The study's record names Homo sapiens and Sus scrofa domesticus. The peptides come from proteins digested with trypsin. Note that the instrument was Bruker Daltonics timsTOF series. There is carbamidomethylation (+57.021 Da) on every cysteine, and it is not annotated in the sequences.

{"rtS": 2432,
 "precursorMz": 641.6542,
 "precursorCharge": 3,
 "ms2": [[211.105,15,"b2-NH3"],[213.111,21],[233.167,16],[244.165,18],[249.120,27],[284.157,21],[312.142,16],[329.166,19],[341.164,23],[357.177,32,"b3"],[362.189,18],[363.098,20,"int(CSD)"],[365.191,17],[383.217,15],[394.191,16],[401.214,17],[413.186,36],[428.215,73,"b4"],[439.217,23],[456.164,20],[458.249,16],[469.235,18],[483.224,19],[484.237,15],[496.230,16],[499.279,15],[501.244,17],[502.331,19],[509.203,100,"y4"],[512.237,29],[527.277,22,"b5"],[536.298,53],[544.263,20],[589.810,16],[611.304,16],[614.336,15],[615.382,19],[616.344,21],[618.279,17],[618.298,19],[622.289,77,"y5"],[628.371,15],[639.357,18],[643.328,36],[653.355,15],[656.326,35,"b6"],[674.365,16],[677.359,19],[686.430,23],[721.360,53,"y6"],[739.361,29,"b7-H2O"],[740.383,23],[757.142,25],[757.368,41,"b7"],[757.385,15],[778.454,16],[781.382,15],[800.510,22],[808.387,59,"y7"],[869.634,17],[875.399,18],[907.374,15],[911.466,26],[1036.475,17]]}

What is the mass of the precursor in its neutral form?
(m/z − 1.00728) × 3 = 1921.941 Da.

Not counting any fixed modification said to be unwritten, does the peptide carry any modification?
None.

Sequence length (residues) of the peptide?
18 amino acid residues.

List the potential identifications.
NLEAVETLGSTSVICSDK (99%)